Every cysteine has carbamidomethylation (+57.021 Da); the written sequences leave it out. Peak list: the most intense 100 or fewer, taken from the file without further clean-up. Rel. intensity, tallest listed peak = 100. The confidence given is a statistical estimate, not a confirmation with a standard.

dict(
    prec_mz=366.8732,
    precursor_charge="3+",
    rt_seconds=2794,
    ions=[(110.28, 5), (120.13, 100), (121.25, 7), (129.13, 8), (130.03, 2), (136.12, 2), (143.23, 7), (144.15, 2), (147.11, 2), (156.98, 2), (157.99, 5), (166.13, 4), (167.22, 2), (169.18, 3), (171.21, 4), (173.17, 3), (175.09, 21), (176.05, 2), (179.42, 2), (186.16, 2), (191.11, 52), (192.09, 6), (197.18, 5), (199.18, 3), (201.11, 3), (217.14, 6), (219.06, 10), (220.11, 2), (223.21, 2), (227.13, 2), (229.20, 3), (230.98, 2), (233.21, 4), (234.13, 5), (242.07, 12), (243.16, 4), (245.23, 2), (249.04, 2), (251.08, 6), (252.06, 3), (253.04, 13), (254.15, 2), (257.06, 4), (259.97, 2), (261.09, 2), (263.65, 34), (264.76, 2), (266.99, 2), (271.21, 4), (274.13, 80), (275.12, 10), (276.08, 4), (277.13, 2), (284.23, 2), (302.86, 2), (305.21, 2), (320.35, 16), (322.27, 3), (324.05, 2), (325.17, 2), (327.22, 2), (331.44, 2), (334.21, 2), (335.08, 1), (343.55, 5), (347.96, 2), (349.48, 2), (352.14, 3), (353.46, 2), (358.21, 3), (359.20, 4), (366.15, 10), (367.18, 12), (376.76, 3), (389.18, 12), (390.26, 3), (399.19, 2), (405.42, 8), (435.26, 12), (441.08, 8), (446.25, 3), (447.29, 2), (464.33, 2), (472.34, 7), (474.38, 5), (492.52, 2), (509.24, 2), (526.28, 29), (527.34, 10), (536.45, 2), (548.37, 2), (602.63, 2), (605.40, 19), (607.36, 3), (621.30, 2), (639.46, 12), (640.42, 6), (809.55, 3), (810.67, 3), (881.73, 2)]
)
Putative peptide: AFAGLLHDVR (0.99)
Modifications: none
Explained intensity: 55%
Backbone bonds with an ion: 7 of 9
Observed mass: 1097.598 Da
Residues the ladder does not order: A1-F2, A3-G4
Labelled peaks:
| m/z | ion |
|---|---|
| 175.09 | y_1 |
| 274.13 | y_2 |
| 389.18 | y_3 |
| 526.28 | y_4 |
| 263.65 | y_4++ |
| 639.46 | y_5 |
| 320.35 | y_5++ |
| 376.76 | y_6++ |
| 441.08 | y_8++ |
| 219.06 | b_2 |
| 509.24 | y_4-NH3 |
| 201.11 | b_2-H2O |
| 191.11 | a_2 |
| 120.13 | immonium F |
| 390.26 | y_3 M+1 |
| 527.34 | y_4 M+1 |
| 640.42 | y_5 M+1 |

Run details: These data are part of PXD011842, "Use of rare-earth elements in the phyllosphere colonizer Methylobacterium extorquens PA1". Source organism: Methylorubrum extorquens PA1. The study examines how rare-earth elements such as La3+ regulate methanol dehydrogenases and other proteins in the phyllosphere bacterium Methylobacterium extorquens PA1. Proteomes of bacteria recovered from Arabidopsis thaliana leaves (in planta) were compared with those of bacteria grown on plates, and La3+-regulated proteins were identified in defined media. The digestion used trypsin. Fragment spectra were generated by HCD and measured on Orbitrap Fusion. Low-resolution MS/MS; allow 0.5 m/z on fragment masses.